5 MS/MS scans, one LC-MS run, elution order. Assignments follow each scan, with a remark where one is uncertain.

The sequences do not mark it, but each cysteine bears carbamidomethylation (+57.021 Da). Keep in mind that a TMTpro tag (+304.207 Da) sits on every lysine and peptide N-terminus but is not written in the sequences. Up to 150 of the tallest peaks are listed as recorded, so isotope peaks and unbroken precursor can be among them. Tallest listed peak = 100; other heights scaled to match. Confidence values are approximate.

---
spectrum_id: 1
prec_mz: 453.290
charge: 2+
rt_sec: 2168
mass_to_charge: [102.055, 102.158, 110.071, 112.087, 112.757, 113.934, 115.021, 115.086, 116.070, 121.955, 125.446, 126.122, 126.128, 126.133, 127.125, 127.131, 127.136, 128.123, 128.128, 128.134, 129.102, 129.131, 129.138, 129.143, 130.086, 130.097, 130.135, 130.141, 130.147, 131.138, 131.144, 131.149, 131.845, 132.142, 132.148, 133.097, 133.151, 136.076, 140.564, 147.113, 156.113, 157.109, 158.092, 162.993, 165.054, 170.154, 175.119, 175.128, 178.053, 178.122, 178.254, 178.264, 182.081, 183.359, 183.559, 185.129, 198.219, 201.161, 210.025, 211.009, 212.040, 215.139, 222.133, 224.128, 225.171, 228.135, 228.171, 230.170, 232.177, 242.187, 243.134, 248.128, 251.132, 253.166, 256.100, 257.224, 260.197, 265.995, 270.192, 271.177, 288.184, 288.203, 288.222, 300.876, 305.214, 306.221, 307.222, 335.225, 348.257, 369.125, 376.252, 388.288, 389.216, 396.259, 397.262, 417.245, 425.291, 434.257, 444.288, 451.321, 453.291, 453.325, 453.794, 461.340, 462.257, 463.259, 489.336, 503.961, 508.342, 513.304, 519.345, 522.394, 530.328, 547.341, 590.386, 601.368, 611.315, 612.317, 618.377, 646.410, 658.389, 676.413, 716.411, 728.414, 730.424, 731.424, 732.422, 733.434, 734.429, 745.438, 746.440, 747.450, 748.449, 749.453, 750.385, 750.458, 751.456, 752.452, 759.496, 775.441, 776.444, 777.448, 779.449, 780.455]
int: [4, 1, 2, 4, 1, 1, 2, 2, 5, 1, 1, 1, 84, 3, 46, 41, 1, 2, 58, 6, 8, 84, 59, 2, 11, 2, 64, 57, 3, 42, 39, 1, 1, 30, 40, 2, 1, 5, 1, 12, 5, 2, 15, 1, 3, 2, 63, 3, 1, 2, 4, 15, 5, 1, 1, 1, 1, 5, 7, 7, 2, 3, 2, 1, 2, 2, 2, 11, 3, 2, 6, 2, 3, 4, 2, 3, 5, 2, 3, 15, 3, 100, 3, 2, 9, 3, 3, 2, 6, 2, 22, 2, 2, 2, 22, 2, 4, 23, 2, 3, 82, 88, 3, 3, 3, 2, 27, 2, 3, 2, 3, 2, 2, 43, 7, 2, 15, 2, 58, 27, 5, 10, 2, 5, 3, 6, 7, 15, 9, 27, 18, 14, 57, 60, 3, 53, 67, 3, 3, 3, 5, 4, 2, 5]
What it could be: no confident match

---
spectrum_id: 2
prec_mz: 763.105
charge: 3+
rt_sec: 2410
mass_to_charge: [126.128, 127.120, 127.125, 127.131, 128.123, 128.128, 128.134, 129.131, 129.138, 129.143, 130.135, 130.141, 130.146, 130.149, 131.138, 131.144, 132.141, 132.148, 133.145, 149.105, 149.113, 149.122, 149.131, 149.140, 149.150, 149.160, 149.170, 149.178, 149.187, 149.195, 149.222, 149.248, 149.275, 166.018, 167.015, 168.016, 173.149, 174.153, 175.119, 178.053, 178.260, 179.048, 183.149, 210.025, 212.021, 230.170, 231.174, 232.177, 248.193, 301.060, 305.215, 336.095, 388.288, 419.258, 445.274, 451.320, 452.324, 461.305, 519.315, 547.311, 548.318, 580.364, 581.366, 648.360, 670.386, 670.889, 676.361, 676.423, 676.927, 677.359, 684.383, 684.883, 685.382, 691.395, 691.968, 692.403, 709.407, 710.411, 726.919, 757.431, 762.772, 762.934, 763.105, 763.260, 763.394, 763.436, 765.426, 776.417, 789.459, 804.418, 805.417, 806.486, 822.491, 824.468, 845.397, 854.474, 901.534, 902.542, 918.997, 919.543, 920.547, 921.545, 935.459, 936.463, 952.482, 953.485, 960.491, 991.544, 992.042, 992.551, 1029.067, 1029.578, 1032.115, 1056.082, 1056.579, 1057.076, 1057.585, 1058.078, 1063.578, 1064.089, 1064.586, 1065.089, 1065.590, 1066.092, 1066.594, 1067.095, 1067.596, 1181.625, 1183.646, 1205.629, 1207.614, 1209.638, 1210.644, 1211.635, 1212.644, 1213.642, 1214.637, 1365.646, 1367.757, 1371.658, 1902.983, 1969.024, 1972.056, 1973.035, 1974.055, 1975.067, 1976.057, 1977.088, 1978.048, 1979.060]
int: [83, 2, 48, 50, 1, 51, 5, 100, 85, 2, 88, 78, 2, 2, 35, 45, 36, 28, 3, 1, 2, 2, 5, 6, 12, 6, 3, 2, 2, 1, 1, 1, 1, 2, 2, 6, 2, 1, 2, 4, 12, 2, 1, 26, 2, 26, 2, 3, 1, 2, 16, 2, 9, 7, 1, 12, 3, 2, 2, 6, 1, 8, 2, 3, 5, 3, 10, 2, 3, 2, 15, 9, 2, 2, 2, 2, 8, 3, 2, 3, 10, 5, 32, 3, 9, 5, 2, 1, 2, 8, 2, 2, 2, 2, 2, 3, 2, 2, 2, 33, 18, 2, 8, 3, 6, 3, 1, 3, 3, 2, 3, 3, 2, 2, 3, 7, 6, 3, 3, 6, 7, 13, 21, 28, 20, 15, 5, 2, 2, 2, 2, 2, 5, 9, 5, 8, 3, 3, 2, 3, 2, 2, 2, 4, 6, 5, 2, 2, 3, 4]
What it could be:
  NQEQMKPLEEK picked at isotope +1	90%
Share of listed intensity explained: 69%
Annotated peaks: 126.128 (reporter), 127.120 (reporter), 127.125 (reporter), 127.131 (reporter), 128.123 (reporter), 128.128 (reporter), 128.134 (reporter), 129.131 (reporter), 129.138 (reporter), 129.143 (reporter), 130.135 (reporter), 130.141 (reporter), 130.146 (reporter), 131.138 (reporter), 131.144 (reporter), 132.141 (reporter), 132.148 (reporter), 133.145 (reporter), 305.215 (cleaved tag), 419.258 (b1), 451.320 (y1), 452.324 (y1 isotope), 519.315 (a2), 547.311 (b2), 548.318 (b2 isotope), 580.364 (y2), 581.366 (y2 isotope), 648.360 (a3), 676.361 (b3), 676.423 (y6 2+), 676.927 (y6 2+ isotope), 677.359 (b3 isotope), 684.383 (b6 2+), 684.883 (b6 2+ isotope), 685.382 (b6 2+ 2nd isotope), 691.395 (y3-H2O), 692.403 (y3-H2O isotope), 709.407 (y3), 710.411 (y3 isotope), 762.772 (parent 3+), 763.105 (parent 3+ isotope), 763.436 (parent 3+ 2nd isotope), 789.459 (b8 2+), 804.418 (b4), 805.417 (b4 isotope), 822.491 (y4), 901.534 (y5-H2O), 902.542 (y5-H2O isotope), 919.543 (y5), 920.547 (y5 isotope), 921.545 (y5 2nd isotope), 935.459 (b5), 936.463 (b5 isotope), 1367.757 (b6)

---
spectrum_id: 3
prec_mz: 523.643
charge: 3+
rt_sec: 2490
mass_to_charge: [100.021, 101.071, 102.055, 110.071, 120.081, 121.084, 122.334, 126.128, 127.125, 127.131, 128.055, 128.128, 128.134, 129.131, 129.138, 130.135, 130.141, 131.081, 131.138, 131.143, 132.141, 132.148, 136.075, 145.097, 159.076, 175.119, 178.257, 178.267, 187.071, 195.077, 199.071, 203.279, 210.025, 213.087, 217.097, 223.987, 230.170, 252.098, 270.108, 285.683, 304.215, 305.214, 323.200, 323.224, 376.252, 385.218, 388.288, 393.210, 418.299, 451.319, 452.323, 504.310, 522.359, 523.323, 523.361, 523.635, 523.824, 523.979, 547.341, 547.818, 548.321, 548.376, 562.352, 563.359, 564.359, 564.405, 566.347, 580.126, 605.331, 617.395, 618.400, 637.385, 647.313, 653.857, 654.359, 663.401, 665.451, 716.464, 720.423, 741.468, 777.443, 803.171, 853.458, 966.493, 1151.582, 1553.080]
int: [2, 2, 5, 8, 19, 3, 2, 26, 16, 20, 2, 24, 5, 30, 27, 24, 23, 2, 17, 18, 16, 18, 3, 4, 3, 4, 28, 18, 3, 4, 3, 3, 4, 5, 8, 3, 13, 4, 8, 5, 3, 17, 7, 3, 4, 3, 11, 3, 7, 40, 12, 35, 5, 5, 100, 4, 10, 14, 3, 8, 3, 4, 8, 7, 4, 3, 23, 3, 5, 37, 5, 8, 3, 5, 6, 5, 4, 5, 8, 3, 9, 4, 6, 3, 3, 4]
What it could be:
  AQLVDTADK	95%
Share of listed intensity explained: 51%
Annotated peaks: 101.071 (imm. Q), 126.128 (reporter), 127.125 (reporter), 127.131 (reporter), 128.128 (reporter), 128.134 (reporter), 129.131 (reporter), 129.138 (reporter), 130.135 (reporter), 130.141 (reporter), 131.138 (reporter), 131.143 (reporter), 132.141 (reporter), 132.148 (reporter), 305.214 (cleaved tag), 376.252 (b1), 451.319 (y1), 452.323 (y1 isotope), 504.310 (b2), 566.347 (y2), 617.395 (b3), 618.400 (b3 isotope), 637.385 (y3), 716.464 (b4), 720.423 (y4-H2O), 853.458 (y5)

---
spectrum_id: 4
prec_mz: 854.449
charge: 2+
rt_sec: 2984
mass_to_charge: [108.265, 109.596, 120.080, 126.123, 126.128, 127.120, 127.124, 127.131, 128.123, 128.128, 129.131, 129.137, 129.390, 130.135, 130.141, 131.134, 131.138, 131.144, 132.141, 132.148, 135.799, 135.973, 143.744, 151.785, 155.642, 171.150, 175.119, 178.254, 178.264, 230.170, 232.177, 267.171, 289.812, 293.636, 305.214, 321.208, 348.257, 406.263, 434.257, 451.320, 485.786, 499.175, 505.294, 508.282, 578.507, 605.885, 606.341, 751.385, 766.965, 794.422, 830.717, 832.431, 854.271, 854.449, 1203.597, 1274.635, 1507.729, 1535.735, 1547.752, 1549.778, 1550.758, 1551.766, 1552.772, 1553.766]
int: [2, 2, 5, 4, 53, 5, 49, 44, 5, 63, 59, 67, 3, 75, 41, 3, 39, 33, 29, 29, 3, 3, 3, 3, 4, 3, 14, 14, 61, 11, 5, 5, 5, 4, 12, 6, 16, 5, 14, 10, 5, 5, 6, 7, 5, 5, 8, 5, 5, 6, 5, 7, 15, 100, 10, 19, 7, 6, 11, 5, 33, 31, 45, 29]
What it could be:
  EATSTFTNITYR	80%
Annotated peaks: 120.080 (imm. F), 126.123 (reporter), 126.128 (reporter), 127.120 (reporter), 127.124 (reporter), 127.131 (reporter), 128.123 (reporter), 128.128 (reporter), 129.131 (reporter), 129.137 (reporter), 130.135 (reporter), 130.141 (reporter), 131.134 (reporter), 131.138 (reporter), 131.144 (reporter), 132.141 (reporter), 132.148 (reporter), 175.119 (y1), 305.214 (cleaved tag), 406.263 (a1), 434.257 (b1), 505.294 (b2), 606.341 (b3), 794.422 (b5), 854.449 (parent 2+), 1203.597 (y10), 1274.635 (y11)

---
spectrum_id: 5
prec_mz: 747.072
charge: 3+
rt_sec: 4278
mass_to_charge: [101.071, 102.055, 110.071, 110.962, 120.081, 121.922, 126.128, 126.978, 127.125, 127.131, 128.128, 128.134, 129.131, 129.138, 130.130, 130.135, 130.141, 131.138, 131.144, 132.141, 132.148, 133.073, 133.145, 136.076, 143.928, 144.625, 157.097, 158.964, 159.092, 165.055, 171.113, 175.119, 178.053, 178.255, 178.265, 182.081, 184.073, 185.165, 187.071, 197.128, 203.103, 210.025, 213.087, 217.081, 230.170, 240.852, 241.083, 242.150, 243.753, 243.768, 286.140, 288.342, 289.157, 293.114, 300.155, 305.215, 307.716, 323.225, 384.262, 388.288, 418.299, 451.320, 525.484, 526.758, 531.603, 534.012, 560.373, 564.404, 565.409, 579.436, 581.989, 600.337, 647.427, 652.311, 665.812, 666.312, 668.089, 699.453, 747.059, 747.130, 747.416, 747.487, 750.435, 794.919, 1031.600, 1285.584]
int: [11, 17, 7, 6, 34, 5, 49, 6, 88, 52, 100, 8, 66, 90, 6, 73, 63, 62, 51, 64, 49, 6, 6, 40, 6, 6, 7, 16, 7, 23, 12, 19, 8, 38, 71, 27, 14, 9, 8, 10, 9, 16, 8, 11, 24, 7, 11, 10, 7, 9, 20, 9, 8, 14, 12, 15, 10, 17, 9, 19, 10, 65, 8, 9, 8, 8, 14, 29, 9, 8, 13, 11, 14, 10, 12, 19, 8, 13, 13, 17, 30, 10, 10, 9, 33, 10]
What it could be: not identified

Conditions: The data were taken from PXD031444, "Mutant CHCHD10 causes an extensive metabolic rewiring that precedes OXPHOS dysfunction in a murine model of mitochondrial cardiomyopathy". The sample was taken from Mus musculus. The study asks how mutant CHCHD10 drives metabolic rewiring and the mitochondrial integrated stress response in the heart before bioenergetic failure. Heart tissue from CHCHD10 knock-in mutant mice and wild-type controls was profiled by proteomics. Recorded for this sample: material: heart. Proteins were subjected to digestion with trypsin. The peptide ions were fragmented by HCD; the mass spectrometer was Orbitrap Fusion Lumos.